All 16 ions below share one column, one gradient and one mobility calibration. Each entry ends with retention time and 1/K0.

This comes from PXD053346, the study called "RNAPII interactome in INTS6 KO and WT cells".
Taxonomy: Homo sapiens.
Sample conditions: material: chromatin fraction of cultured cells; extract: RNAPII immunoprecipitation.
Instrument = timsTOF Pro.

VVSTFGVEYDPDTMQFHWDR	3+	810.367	36.0	0.926
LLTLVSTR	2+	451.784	23.4	0.803
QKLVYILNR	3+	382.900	20.5	0.722
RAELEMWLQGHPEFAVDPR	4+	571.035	31.9	0.887
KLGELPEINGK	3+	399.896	19.0	0.721
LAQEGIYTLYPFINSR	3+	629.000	39.2	0.892
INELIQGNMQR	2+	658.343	18.7	0.920
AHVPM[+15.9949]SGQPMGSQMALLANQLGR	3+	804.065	30.3	0.935
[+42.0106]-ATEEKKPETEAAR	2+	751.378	6.8	0.958
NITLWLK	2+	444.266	31.1	0.790
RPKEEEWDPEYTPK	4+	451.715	14.9	0.774
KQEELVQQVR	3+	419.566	11.1	0.722
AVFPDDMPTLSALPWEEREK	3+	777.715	37.8	0.897
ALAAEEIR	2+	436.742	14.3	0.782
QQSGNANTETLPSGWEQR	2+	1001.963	20.2	1.096
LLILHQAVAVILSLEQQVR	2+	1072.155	42.9	1.249